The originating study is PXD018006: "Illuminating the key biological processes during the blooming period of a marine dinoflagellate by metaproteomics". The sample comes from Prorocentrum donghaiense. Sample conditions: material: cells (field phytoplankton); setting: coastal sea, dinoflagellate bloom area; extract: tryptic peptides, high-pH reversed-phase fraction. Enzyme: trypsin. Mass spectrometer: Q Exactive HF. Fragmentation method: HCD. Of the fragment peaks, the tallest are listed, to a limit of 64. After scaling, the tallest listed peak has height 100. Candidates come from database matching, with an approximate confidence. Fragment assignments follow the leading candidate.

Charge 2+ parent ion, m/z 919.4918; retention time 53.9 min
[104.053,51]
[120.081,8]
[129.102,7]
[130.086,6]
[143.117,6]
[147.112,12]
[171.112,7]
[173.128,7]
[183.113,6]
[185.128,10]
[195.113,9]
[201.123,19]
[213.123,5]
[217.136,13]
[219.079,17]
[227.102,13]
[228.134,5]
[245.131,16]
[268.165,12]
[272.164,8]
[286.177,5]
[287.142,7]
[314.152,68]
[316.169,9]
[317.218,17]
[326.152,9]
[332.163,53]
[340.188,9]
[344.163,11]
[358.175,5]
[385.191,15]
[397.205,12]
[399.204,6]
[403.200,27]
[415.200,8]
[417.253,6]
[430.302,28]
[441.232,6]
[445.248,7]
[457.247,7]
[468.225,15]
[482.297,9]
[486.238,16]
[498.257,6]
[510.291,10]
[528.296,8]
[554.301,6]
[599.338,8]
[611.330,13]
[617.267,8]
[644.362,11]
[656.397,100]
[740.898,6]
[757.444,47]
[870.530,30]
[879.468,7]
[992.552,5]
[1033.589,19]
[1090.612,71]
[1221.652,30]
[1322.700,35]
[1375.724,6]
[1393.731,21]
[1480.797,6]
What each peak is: none made
Peptide call: no reliable match
Precursor neutral mass: 1836.969 Da